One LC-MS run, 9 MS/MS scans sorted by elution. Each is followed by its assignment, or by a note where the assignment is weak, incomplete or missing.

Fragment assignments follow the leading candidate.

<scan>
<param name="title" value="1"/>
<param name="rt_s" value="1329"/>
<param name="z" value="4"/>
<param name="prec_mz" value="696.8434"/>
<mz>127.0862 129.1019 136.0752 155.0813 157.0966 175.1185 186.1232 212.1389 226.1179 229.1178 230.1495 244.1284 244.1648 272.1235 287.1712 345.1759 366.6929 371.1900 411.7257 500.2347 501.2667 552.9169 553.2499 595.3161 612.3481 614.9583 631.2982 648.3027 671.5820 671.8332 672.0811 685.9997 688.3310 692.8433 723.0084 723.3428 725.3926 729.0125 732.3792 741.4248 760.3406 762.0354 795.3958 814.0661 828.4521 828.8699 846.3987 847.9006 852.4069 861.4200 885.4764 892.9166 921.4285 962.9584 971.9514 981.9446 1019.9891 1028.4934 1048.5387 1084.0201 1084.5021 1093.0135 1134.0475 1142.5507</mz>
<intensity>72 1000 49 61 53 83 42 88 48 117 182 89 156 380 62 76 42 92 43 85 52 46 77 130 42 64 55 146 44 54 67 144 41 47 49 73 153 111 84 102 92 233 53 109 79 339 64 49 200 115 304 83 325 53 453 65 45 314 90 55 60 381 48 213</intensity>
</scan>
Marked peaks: 129.1019 -> internal GV-CO, 136.0752 -> immonium Y, 157.0966 -> internal GV, 175.1185 -> y1, 186.1232 -> internal GK, 212.1389 -> b2-H2O, 229.1178 -> internal VE, 230.1495 -> b2, 244.1284 -> internal KD, 272.1235 -> internal DGV, 287.1712 -> internal TGK, 345.1759 -> b3, 366.6929 -> y6++, 371.1900 -> internal DGVV, 501.2667 -> b5, 552.9169 -> y13+++, 553.2499 -> y9++, 595.3161 -> y5, 631.2982 -> y10++, 648.3027 -> y16+++, 671.5820 -> y23++++, 671.8332 -> y23++++ M+1, 672.0811 -> y23++++ M+2, 685.9997 -> y17+++, 729.0125 -> y18+++, 732.3792 -> y6, 760.3406 -> y12++, 762.0354 -> y19+++, 814.0661 -> y21+++, 828.8699 -> y13++, 852.4069 -> y22+++, 861.4200 -> y7, 892.9166 -> y14++, 921.4285 -> y15++, 971.9514 -> y16++, 1019.9891 -> y17-NH3++, 1028.4934 -> y17++, 1084.5021 -> y18-NH3++, 1093.0135 -> y18++, 1142.5507 -> y19++
Peptide: TKDGVVEITGKHEERQ[+0.9840]DEHGYISR - high
Theoretical neutral mass: 2783.3474 Da
Protein match: Heat shock protein beta-1 (HSPB1, P04792)
Order not fixed by the main ion series: G4-V5, Q16-D17, G20-S23

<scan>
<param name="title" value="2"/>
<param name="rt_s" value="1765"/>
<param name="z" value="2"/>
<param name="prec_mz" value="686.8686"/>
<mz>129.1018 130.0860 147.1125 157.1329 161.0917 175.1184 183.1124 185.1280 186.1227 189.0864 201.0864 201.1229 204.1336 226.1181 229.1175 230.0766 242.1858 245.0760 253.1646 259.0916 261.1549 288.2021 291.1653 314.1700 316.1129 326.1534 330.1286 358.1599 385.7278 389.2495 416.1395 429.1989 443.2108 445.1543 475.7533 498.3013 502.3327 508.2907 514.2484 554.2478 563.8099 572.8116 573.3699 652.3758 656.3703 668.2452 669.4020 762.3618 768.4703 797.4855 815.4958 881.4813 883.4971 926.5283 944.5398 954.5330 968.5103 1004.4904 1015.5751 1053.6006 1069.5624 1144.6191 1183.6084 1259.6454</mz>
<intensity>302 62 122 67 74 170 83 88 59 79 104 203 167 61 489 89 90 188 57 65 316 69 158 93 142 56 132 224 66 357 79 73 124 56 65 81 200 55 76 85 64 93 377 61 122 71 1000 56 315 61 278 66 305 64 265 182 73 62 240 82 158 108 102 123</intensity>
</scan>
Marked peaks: 129.1018 -> y1-H2O, 130.0860 -> y1-NH3, 147.1125 -> y1, 157.1329 -> internal IA-CO, 185.1280 -> internal IA, 186.1227 -> y2-H2O, 201.0864 -> internal EA, 201.1229 -> a2, 204.1336 -> y2, 229.1175 -> b2, 242.1858 -> internal LK, 245.0760 -> internal DE, 259.0916 -> internal EQ[+0.9840], 261.1549 -> y3, 314.1700 -> internal Q[+0.9840]IA, 316.1129 -> internal DEA, 330.1286 -> internal EAE, 358.1599 -> b3, 389.2495 -> y4, 429.1989 -> b4, 443.2108 -> internal AEQ[+0.9840]I, 445.1543 -> internal DEAE, 502.3327 -> y5, 508.2907 -> y10++, 563.8099 -> y11-H2O++, 572.8116 -> y11++, 573.3699 -> y6, 815.4958 -> y8, 926.5283 -> y9-H2O, 944.5398 -> y9, 1015.5751 -> y10, 1144.6191 -> y11, 1259.6454 -> y12
Peptide: LDEAEQ[+0.9840]IALKGGK - low or LDEAEQ[+0.9840]LALKGGK - low
Mass alone cannot separate the I and L versions.

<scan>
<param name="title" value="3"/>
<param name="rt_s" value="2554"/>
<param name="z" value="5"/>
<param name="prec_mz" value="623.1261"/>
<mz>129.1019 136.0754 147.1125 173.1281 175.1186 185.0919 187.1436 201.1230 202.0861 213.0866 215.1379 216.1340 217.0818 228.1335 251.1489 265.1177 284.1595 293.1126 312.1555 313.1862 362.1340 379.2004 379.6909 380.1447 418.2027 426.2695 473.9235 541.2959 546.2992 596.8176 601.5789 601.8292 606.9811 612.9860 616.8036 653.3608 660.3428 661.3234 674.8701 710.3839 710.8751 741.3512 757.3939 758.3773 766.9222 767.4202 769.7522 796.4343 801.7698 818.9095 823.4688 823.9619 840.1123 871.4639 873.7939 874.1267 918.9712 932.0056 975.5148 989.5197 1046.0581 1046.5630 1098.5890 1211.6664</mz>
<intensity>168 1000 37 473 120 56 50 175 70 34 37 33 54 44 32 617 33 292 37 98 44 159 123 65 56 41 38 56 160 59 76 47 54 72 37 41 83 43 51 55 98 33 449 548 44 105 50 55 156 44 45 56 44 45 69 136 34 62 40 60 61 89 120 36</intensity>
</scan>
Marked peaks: 136.0754 -> immonium Y, 173.1281 -> internal SL-CO, 175.1186 -> y1, 185.0919 -> internal PS, 187.1436 -> internal LT-CO, 201.1230 -> internal SL, 213.0866 -> internal DP, 215.1379 -> internal LT, 216.1340 -> internal SK, 217.0818 -> internal ES, 228.1335 -> internal IN, 251.1489 -> internal LH, 265.1177 -> a2, 293.1126 -> b2, 313.1862 -> internal PSK, 362.1340 -> b3-H2O, 379.6909 -> y6++, 380.1447 -> b3, 418.2027 -> y3, 426.2695 -> internal PSKL, 541.2959 -> internal PSKLD, 546.2992 -> y4, 661.3234 -> y5, 674.8701 -> y11++, 741.3512 -> y6-NH3, 758.3773 -> y6, 801.7698 -> y21+++, 840.1123 -> y22+++, 871.4639 -> y7, 873.7939 -> y23+++, 874.1267 -> y23+++ M+1, 932.0056 -> y16++, 989.5197 -> y17++, 1046.0581 -> y18++, 1046.5630 -> y18++ M+1, 1098.5890 -> y9, 1211.6664 -> y10
Peptide: YESLTDPSKLDSGKELHINLIPN[+0.9840]KQDR - high
Theoretical neutral mass: 3110.5884 Da
Protein match: Heat shock protein HSP 90-alpha (HSP90AA1, P07900)
Order not fixed by the main ion series: Y1-E2, P7-K9, S12-L16, N19-L20, Q25-D26

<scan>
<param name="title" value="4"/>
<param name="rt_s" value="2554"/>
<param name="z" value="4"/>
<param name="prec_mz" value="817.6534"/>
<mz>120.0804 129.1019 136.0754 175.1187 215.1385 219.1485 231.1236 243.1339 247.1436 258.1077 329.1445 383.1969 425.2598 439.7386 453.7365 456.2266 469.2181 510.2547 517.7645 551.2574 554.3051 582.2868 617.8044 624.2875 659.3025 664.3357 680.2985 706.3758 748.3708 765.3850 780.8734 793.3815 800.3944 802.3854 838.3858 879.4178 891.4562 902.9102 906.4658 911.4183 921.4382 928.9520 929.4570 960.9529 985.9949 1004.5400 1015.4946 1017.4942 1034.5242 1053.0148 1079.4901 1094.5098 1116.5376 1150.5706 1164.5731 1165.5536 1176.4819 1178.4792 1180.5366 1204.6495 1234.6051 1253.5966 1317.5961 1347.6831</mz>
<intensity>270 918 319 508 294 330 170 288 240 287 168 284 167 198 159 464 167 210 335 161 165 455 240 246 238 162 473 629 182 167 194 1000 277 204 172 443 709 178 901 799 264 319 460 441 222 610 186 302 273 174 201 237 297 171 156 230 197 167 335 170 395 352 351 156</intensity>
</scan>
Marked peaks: 120.0804 -> immonium F, 136.0754 -> immonium Y, 175.1187 -> y1, 215.1385 -> a2, 219.1485 -> internal VF-CO, 243.1339 -> b2, 247.1436 -> internal VF, 258.1077 -> internal QE, 329.1445 -> internal QEA, 425.2598 -> y3, 453.7365 -> b8++, 517.7645 -> b9++, 554.3051 -> y4, 582.2868 -> b10++, 617.8044 -> b11++, 659.3025 -> y10++, 680.2985 -> b6, 765.3850 -> a7, 793.3815 -> b7, 802.3854 -> y6, 879.4178 -> y14-CH4SO++, 902.9102 -> y14-NH3++, 906.4658 -> b8, 911.4183 -> y14++, 928.9520 -> y15-CH4SO++, 929.4570 -> y15-CH4SO++ M+1, 960.9529 -> y15++, 1015.4946 -> y8-CH4SO, 1017.4942 -> y16++, 1034.5242 -> b9, 1053.0148 -> y17++, 1079.4901 -> y8, 1116.5376 -> y9-CH4SO, 1180.5366 -> y9, 1234.6051 -> b11, 1253.5966 -> y10-CH4SO, 1317.5961 -> y10, 1347.6831 -> b12
Peptide: LEGDHQLIQEALVFDNKHTNYTM[+15.9949]EHIR - high
Theoretical neutral mass: 3266.5779 Da
Protein match: Alpha-actinin-2 (ACTN2, P35609)
Order not fixed by the main ion series: L1-E2, G3-Q6, F14-K17, N20-Y21, T22-M23, H25-I26

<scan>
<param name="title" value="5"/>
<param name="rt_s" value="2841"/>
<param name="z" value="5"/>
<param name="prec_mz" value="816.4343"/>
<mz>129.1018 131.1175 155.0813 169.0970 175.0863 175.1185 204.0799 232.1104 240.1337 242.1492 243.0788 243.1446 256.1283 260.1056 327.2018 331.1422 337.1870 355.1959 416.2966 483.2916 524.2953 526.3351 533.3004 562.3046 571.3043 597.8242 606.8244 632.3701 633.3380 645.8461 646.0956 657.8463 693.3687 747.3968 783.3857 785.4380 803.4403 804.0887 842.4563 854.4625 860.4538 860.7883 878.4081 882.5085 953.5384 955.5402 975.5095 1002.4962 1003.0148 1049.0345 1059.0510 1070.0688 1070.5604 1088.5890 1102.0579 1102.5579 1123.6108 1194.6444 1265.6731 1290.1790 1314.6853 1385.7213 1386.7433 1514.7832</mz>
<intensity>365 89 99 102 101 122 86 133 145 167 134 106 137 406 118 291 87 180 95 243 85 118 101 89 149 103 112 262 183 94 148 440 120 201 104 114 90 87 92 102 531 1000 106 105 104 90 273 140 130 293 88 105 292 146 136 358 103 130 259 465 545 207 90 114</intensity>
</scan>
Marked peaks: 129.1018 -> y1-H2O, 155.0813 -> internal PG, 169.0970 -> internal AP, 232.1104 -> a2, 243.1446 -> internal NK, 256.1283 -> internal PGT, 260.1056 -> b2, 327.2018 -> internal VGLG, 331.1422 -> b3, 337.1870 -> internal KPE-H2O, 355.1959 -> internal KPE, 416.2966 -> y3, 483.2916 -> internal PGTVK, 571.3043 -> b11++, 606.8244 -> b12++, 632.3701 -> y5, 657.8463 -> y11++, 693.3687 -> y12++, 747.3968 -> y6, 785.4380 -> b7, 842.4563 -> b8, 860.4538 -> y23+++, 860.7883 -> y23+++ M+1, 955.5402 -> b9, 975.5095 -> y8, 1049.0345 -> y18++, 1088.5890 -> y9, 1290.1790 -> y23++, 1314.6853 -> y11, 1385.7213 -> y12
Peptide: VC[+57.0215]ALNKVGLGEATSVPGTVKPEDKLEAPELDLDSELRK - fairly high
Theoretical neutral mass: 4077.1304 Da
Protein match: Titin (TTN, Q8WZ42)
Order not fixed by the main ion series: V1-C2, L4-V7, G10-E11, T13-V15, P16-K20, P21-E26, P28-E29, D31-L32, S34-E35, L36-K38

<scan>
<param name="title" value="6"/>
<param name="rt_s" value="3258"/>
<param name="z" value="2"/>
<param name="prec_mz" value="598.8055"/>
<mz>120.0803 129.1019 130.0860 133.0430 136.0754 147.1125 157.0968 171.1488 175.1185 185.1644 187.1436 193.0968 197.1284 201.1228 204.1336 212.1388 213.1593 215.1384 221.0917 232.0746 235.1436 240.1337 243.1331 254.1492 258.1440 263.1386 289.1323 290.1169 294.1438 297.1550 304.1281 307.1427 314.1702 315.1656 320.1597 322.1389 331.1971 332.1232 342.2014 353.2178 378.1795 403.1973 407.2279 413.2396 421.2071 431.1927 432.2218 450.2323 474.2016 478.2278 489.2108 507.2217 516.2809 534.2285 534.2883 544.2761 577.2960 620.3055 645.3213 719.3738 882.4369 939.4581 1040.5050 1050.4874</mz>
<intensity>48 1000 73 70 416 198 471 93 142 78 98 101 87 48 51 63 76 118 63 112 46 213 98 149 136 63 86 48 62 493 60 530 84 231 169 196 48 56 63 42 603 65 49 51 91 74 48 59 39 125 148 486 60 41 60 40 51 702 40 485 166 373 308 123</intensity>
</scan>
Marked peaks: 129.1019 -> a1, 130.0860 -> y1-NH3, 133.0430 -> immonium C(cam), 136.0754 -> immonium Y, 147.1125 -> y1, 157.0968 -> b1, 185.1644 -> internal VL-CO, 193.0968 -> internal GY-CO, 213.1593 -> internal VL, 215.1384 -> internal LE-CO, 221.0917 -> internal GY, 232.0746 -> internal AC[+57.0215], 235.1436 -> internal YV-CO, 240.1337 -> b2-H2O, 243.1331 -> internal LE, 258.1440 -> b2, 263.1386 -> internal YV, 289.1323 -> y2-H2O, 290.1169 -> y2-NH3, 297.1550 -> b3-H2O, 304.1281 -> internal TGY-H2O, 307.1427 -> y2, 314.1702 -> internal LEA, 315.1656 -> b3, 320.1597 -> internal GYV, 322.1389 -> internal TGY, 342.2014 -> internal VLE, 378.1795 -> y3, 413.2396 -> internal VLEA, 421.2071 -> internal TGYV, 450.2323 -> a4, 474.2016 -> internal LEAC[+57.0215], 478.2278 -> b4, 489.2108 -> y4-H2O, 507.2217 -> y4, 577.2960 -> b5, 620.3055 -> y5, 719.3738 -> y6, 882.4369 -> y7, 939.4581 -> y8, 1040.5050 -> y9, 1050.4874 -> b9
Peptide: [+43.0058]-LTGYVLEAC[+57.0215]K - high
Theoretical neutral mass: 1195.5907 Da
Protein match: Titin (TTN, Q8WZ42)
Order not fixed by the main ion series: none

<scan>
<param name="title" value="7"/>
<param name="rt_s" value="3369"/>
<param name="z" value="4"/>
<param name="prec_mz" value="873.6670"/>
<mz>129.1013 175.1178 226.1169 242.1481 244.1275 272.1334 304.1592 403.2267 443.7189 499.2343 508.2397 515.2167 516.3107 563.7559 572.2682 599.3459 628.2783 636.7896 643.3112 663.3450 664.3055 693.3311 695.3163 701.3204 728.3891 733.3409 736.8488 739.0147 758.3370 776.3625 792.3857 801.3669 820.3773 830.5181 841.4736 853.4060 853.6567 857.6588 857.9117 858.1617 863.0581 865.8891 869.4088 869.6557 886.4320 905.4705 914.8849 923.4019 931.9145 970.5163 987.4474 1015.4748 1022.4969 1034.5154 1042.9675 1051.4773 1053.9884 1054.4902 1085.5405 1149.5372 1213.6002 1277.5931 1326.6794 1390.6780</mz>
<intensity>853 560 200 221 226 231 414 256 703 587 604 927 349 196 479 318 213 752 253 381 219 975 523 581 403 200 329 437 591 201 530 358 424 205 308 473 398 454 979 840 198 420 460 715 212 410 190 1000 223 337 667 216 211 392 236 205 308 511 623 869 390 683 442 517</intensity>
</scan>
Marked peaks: 175.1178 -> y1, 242.1481 -> internal QL, 244.1275 -> internal DK, 272.1334 -> b2, 304.1592 -> y2, 403.2267 -> y3, 443.7189 -> b8++, 499.2343 -> b9-H2O++, 508.2397 -> b9++, 515.2167 -> b5, 516.3107 -> y4, 563.7559 -> b10-NH3++, 572.2682 -> b10++, 599.3459 -> y5-CH4SO, 628.2783 -> b11-NH3++, 636.7896 -> b11++, 643.3112 -> b6, 663.3450 -> y5, 693.3311 -> b12++, 701.3204 -> b18+++, 728.3891 -> y6-CH4SO, 736.8488 -> b13++, 739.0147 -> b19+++, 758.3370 -> b7, 792.3857 -> y6, 801.3669 -> b14++, 841.4736 -> y7-CH4SO, 857.6588 -> p-CH4SO++++, 857.9117 -> p-CH4SO++++ M+1, 858.1617 -> p-CH4SO++++ M+2, 863.0581 -> b22+++, 865.8891 -> b15++, 869.4088 -> y21+++, 886.4320 -> b8, 905.4705 -> y7, 914.8849 -> b16-NH3++, 923.4019 -> b16++, 970.5163 -> y8-CH4SO, 987.4474 -> b17++, 1015.4748 -> b9, 1034.5154 -> y8, 1042.9675 -> b18-NH3++, 1051.4773 -> b18++, 1053.9884 -> y17++, 1054.4902 -> y17++ M+1, 1085.5405 -> y9-CH4SO, 1149.5372 -> y9, 1213.6002 -> y10-CH4SO, 1277.5931 -> y10, 1326.6794 -> y11-CH4SO, 1390.6780 -> y11
Peptide: RDAGDKDKEQELSEEDKQLQDELEM[+15.9949]LVER - high
Theoretical neutral mass: 3490.6370 Da
Protein match: 26S proteasome non-ATPase regulatory subunit 2 (PSMD2, Q13200)
Order not fixed by the main ion series: R1-D2, A3-D5

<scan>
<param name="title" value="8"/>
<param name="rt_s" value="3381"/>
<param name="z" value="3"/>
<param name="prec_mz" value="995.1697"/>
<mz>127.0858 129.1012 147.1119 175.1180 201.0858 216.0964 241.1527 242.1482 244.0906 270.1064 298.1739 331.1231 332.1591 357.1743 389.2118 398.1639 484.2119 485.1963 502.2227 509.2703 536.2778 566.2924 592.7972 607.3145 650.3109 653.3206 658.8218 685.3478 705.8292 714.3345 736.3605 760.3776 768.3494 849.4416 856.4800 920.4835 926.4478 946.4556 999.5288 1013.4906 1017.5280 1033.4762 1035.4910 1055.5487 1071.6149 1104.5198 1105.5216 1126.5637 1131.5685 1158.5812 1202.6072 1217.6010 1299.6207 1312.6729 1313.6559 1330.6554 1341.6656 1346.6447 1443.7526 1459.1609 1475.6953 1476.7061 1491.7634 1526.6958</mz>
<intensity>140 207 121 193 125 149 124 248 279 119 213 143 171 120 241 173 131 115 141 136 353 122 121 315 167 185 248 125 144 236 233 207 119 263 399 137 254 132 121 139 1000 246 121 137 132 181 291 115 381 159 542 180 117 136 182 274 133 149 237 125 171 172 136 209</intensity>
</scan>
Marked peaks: 129.1012 -> y1-H2O, 147.1119 -> y1, 201.0858 -> internal EA, 216.0964 -> internal QS, 242.1482 -> internal QI, 244.0906 -> internal DQ, 270.1064 -> b2-NH3, 331.1231 -> internal DQS, 357.1743 -> internal DQI, 389.2118 -> y4, 398.1639 -> b3-NH3, 484.2119 -> b4-H2O, 485.1963 -> b4-NH3, 502.2227 -> b4, 509.2703 -> y10++, 536.2778 -> y5, 566.2924 -> y11++, 592.7972 -> b11++, 607.3145 -> y6, 650.3109 -> b12++, 705.8292 -> b13-NH3++, 714.3345 -> b13++, 736.3605 -> y7, 849.4416 -> y8, 920.4835 -> y9, 999.5288 -> y10-H2O, 1017.5280 -> y10, 1055.5487 -> b10, 1131.5685 -> y11, 1202.6072 -> y12, 1299.6207 -> b12, 1312.6729 -> y13-H2O, 1313.6559 -> y13-NH3, 1330.6554 -> y13, 1443.7526 -> y14
Peptide: [+43.0058]-KDQSPGKGTLEDQIIQANPALEAFGNAK - fairly high
Theoretical neutral mass: 2982.5047 Da
Protein match: Myosin-7 (MYH7, P12883)
Order not fixed by the main ion series: K1-S4, P5-L10, G25-A27

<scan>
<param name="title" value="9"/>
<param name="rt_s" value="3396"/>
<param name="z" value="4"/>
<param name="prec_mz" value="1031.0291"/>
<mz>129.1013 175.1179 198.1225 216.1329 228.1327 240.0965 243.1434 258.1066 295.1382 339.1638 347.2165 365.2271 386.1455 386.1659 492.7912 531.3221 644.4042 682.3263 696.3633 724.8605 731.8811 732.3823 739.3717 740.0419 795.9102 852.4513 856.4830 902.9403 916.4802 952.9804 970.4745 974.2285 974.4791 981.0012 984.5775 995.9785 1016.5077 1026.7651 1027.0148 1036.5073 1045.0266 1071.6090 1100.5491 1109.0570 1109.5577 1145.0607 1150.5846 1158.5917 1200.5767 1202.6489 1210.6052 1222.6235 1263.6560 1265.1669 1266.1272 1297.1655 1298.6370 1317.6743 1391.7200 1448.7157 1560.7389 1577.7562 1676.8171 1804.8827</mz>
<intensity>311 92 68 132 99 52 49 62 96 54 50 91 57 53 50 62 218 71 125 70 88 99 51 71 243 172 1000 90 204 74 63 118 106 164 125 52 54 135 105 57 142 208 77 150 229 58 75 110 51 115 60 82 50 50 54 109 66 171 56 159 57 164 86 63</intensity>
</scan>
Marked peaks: 175.1179 -> y1, 198.1225 -> internal SK-H2O, 216.1329 -> internal SK, 228.1327 -> internal QV, 240.0965 -> internal QE-H2O, 258.1066 -> internal QE, 347.2165 -> b3-H2O, 365.2271 -> b3, 386.1659 -> internal QEQ, 492.7912 -> y9++, 531.3221 -> y5, 644.4042 -> y6, 696.3633 -> b11++, 724.8605 -> y13++, 731.8811 -> b12++, 732.3823 -> b12++ M+1, 795.9102 -> b13++, 852.4513 -> b14++, 856.4830 -> y8, 902.9403 -> y16++, 916.4802 -> b15++, 981.0012 -> b16++, 984.5775 -> y9, 1016.5077 -> y18++, 1045.0266 -> b17++, 1071.6090 -> y10, 1100.5491 -> b18-NH3++, 1109.0570 -> b18++, 1109.5577 -> b18++ M+1, 1145.0607 -> y20++, 1150.5846 -> b9, 1158.5917 -> b19++, 1200.5767 -> y21-NH3++, 1202.6489 -> y11, 1222.6235 -> b20++, 1263.6560 -> b10, 1317.6743 -> y12, 1391.7200 -> b11, 1448.7157 -> y13, 1560.7389 -> y14-NH3, 1577.7562 -> y14, 1676.8171 -> y15, 1804.8827 -> y16
Peptide: KVHEEEIRELQAQLQEQQVQVEMDMSKPDLTAALR picked at isotope +1 - fairly high
Theoretical neutral mass: 4119.0729 Da
Protein match: Desmin (DES, P17661)
Order not fixed by the main ion series: K1-H3, E4-E9, P28-D29, T31-L34

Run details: This sample is of Homo sapiens origin. The peptides result from digestion with trypsin. Note that fragmentation was by HCD.